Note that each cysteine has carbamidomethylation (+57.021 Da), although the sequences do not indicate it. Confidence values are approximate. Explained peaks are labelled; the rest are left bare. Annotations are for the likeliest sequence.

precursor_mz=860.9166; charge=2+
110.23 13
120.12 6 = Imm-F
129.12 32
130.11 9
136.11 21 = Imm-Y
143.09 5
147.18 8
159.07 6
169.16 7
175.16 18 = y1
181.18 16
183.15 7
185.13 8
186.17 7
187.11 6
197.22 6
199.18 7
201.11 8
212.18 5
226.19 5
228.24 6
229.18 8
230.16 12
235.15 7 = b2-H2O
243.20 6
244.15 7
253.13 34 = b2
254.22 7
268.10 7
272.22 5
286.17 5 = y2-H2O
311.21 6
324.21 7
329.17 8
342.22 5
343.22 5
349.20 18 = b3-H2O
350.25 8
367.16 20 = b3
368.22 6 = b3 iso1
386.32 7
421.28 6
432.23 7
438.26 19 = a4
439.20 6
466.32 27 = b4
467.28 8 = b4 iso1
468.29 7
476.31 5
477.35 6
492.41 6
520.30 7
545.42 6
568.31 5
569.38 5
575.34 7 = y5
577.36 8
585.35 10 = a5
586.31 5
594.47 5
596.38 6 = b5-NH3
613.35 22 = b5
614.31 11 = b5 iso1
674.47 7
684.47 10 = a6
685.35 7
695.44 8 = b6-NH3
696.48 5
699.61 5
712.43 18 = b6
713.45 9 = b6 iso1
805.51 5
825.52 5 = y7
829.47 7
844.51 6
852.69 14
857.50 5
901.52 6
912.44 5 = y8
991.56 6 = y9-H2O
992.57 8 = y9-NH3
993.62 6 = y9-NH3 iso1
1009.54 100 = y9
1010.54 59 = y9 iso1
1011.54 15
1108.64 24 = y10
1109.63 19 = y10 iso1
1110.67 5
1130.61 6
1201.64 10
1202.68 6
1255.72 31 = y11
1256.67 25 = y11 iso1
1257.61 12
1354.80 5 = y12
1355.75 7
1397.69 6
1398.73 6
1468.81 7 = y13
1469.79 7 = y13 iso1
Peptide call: HDNVFVPSSYGTLER
P(correct): 0.99
Mass error: -1.7 ppm | From protein: Uncharacterized protein (A0A913YK56) | Measured neutral mass: 1719.819 Da | Order taken from the database: H1-D2, S9-Y10, G11-E14

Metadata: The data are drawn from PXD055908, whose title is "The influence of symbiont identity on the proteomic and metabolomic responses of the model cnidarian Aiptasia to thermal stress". The analysed material came from Exaiptasia diaphana. Conditions of this sample: material: host tissue fraction (symbionts removed). The sample was digested using trypsin. Fragmentation: HCD; instrument: Orbitrap Fusion Lumos. Fragment tolerance: 0.5 m/z.